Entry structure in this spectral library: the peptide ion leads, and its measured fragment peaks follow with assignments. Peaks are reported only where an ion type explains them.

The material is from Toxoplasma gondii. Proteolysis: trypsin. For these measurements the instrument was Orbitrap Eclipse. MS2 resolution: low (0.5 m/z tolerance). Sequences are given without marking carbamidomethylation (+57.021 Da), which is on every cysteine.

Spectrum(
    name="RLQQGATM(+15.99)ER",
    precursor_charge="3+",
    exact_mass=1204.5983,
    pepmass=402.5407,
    ions=[(86.09,16,"immonium L/I"),(129.07,47,"a1"),(175.22,38,"y1"),(263.83,12,"b4^2"),(270.17,50,"b2"),(304.15,21,"y2"),(398.24,100,"b3"),(399.27,20,"b3 isotope"),(526.39,11,"b4"),(552.28,41,"y4"),(553.36,16,"y4 isotope"),(583.36,41,"b5"),(584.46,14,"b5 isotope"),(623.34,17,"y5")]
)
Assignment confidence: secure

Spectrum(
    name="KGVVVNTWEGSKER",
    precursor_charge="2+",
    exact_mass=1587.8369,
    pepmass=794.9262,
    ions=[(175.15,36,"y1"),(186.16,13,"b2"),(267.22,16,"b3-H2O"),(285.23,32,"b3"),(304.31,11,"y2"),(356.33,39,"a4"),(384.29,65,"b4"),(385.28,22,"b4 isotope"),(455.47,30,"a5"),(483.38,49,"b5"),(484.33,18,"b5 isotope"),(576.36,46,"y5"),(577.39,19,"y5 isotope"),(597.49,11,"b6"),(603.61,10,"y10^2"),(653.12,21,"y11^2"),(680.37,11,"b7-H2O"),(681.37,17,"b7-NH3"),(698.47,11,"b7"),(705.39,32,"y6"),(731.31,45,"y13^2"),(891.52,34,"y7"),(892.56,24,"y7 isotope"),(992.61,38,"y8"),(1089.62,20,"y9-NH3"),(1090.73,12,"y9-NH3 isotope"),(1106.60,100,"y9"),(1107.66,86,"y9 isotope"),(1205.74,94,"y10"),(1206.76,73,"y10 isotope"),(1304.79,41,"y11"),(1305.75,31,"y11 isotope"),(1460.87,16,"y13")]
)
Assignment confidence: secure

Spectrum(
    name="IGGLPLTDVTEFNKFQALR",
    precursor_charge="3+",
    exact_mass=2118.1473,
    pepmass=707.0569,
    ions=[(120.04,3,"immonium F"),(143.22,5,"a2"),(171.11,5,"b2"),(175.15,4,"y1"),(200.15,4,"a3"),(228.14,30,"b3"),(313.28,21,"a4"),(359.28,3,"y3"),(487.29,3,"y4"),(593.99,16,"y15^3"),(677.07,6,"y11^2"),(762.49,2,"y6"),(785.13,26,"y13^2"),(841.81,9,"y14^2"),(876.57,4,"y7"),(890.28,100,"y15^2"),(1003.95,19,"y18^2"),(1023.68,5,"y8"),(1024.68,3,"y8 isotope"),(1152.76,4,"y9"),(1153.69,3,"y9 isotope"),(1253.80,11,"y10"),(1254.83,8,"y10 isotope"),(1468.79,3,"b14-NH3")]
)
Assignment confidence: secure

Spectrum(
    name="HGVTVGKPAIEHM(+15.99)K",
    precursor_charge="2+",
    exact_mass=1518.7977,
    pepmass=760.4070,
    ions=[(129.15,13,"y1-H2O"),(195.10,90,"b2"),(276.21,38,"b3-H2O or y2-H2O"),(294.21,100,"y2 or b3"),(367.25,15,"a4"),(377.20,31,"b4-H2O"),(395.29,21,"b4"),(431.30,27,"y3"),(466.30,15,"a5"),(476.32,35,"b5-H2O"),(494.35,46,"b5"),(495.29,13,"b5 isotope"),(551.33,17,"b6"),(560.28,15,"y4"),(614.03,46,"y11^2 or b12^2"),(655.39,20,"y5-H2O"),(663.53,44,"y12^2"),(673.39,13,"y5"),(679.41,52,"b7"),(680.39,28,"b7 isotope"),(687.54,41,"b13^2"),(692.11,38,"y13^2"),(751.77,74,"prec-H2O^2"),(841.52,66,"y7"),(842.53,16,"y7 isotope"),(960.66,15,"b10"),(969.65,14,"y8"),(1026.69,40,"y9"),(1027.65,20,"y9 isotope"),(1061.69,13,"a11"),(1089.74,27,"b11"),(1090.82,21,"b11 isotope"),(1125.72,18,"y10"),(1226.79,39,"y11 or b12"),(1325.91,16,"y12")]
)
Assignment confidence: secure

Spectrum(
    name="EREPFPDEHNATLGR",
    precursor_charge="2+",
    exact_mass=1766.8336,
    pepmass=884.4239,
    ions=[(157.16,4,"y1-H2O"),(175.18,11,"y1"),(269.15,7,"b2-NH3"),(286.14,5,"b2"),(387.21,7,"a3"),(398.17,5,"b3-NH3"),(415.22,6,"b3"),(555.49,4,"y10^2"),(614.41,5,"y6-NH3"),(659.38,6,"b5"),(661.93,9,"b11^2"),(677.36,5,"y12^2"),(733.16,8,"y13-H2O^2"),(768.60,13,"y7"),(769.45,5,"y7 isotope"),(820.21,40,"y14^2"),(853.58,8,"b7-H2O"),(854.57,13,"b7-NH3"),(871.50,25,"b7"),(872.49,10,"b7 isotope"),(875.75,100,"prec-H2O^2"),(897.50,30,"y8"),(898.61,12,"y8 isotope"),(995.52,6,"y9-NH3"),(1000.45,4,"b8"),(1109.68,11,"y10"),(1110.67,8,"y10 isotope"),(1353.78,13,"y12"),(1354.77,10,"y12 isotope")]
)
Assignment confidence: secure

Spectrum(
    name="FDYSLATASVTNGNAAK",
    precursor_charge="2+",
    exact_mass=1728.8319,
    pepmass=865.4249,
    ions=[(129.12,22,"y1-H2O"),(136.12,62,"immonium Y"),(147.09,21,"y1"),(263.10,48,"b2"),(426.20,21,"b3"),(443.33,55,"y5-NH3"),(444.31,23,"y5-NH3 isotope"),(460.35,23,"y5"),(495.22,33,"b4-H2O"),(513.27,25,"b4"),(574.31,26,"y6"),(658.40,20,"y7-NH3"),(675.44,53,"y7"),(676.49,21,"y7 isotope"),(774.50,24,"y8"),(861.57,84,"y9"),(862.58,45,"y9 isotope"),(932.59,61,"y10"),(933.59,27,"y10 isotope"),(1033.64,99,"y11"),(1034.66,67,"y11 isotope"),(1104.66,100,"y12"),(1105.64,65,"y12 isotope"),(1217.80,24,"y13")]
)
Assignment confidence: secure